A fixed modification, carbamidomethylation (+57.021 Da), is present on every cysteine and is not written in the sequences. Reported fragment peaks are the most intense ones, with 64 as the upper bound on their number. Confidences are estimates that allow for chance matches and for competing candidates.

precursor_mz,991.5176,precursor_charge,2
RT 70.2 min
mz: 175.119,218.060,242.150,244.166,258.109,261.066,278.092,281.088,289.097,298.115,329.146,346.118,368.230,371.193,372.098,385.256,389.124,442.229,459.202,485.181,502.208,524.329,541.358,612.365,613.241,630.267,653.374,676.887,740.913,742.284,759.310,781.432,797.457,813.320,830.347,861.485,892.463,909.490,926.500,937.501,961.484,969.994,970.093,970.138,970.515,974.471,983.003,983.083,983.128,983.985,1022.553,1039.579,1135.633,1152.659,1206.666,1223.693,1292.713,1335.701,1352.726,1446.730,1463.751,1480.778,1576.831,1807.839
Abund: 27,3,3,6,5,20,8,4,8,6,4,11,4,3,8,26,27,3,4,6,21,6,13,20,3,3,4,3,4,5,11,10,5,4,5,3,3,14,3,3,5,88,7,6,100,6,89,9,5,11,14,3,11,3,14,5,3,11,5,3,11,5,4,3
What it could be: {"(+43.01)-GCQLQEALLQQERPIR": "99%"}
Calculated mass: 1981.0163 Da; Source protein: Fibrinogen beta chain (FGB, P02675); Protein positions: 109-124; Order not shown by the fragments: G1-C2, L8-E12, P14-I15
Peak identities: 175.119 (y1), 242.150 (int(QL)), 258.109 (int(QE)), 261.066 (b2), 289.097 (int(CQ)), 329.146 (int(QEA)), 368.230 (y3-NH3), 371.193 (int(LQE)), 372.098 (b3-NH3), 385.256 (y3), 389.124 (b3), 442.229 (int(LQEA)), 485.181 (b4-NH3), 502.208 (b4), 524.329 (y4-NH3), 541.358 (y4), 612.365 (y10(2+)), 613.241 (b5-NH3), 630.267 (b5), 653.374 (y5-NH3), 676.887 (y11(2+)), 740.913 (y12(2+)), 742.284 (b6-NH3), 759.310 (b6), 781.432 (y6-NH3), 797.457 (y13(2+)), 813.320 (b7-NH3), 830.347 (b7), 861.485 (y14(2+)), 909.490 (y7-NH3), 983.003 (precursor-NH3(2+))

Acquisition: The sample comes from Homo sapiens. Ions fragmented via HCD.